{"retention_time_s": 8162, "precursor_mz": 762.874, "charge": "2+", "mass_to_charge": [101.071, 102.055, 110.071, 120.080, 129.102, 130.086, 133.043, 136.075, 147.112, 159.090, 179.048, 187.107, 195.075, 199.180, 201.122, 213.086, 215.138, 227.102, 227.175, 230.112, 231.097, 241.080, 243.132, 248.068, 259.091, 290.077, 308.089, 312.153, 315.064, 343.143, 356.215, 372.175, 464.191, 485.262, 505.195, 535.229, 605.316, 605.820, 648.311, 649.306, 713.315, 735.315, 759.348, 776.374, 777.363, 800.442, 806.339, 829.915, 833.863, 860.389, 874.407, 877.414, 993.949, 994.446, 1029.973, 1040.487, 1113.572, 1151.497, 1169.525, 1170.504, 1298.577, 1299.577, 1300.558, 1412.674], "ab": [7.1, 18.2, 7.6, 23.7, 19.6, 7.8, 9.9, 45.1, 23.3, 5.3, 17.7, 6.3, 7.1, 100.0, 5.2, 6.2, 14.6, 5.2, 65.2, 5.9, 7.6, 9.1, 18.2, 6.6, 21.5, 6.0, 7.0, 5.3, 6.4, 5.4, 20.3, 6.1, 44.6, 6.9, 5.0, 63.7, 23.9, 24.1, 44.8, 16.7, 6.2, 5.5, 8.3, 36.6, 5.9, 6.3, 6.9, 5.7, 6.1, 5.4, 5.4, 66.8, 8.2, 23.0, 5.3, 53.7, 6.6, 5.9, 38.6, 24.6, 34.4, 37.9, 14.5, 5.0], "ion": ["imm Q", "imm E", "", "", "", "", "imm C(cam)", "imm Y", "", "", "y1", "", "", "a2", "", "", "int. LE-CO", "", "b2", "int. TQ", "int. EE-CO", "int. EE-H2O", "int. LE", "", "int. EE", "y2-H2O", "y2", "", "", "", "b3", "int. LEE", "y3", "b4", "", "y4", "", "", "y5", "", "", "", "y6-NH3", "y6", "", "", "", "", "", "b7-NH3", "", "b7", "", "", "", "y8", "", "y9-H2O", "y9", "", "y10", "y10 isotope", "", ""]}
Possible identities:
1. LLEEYTQLAREC[+57.0215] 99%
Species: Homo sapiens | Neutral mass: 1523.733 Da | Residues whose order the peaks leave open: Y5-T6

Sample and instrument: Sample: Homo sapiens. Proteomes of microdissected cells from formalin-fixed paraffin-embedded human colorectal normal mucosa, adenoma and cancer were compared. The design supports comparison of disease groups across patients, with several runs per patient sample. Recorded for this sample: material: colorectal tissue, microdissected cells (FFPE); clinical group: normal mucosa. Fragmentation | HCD.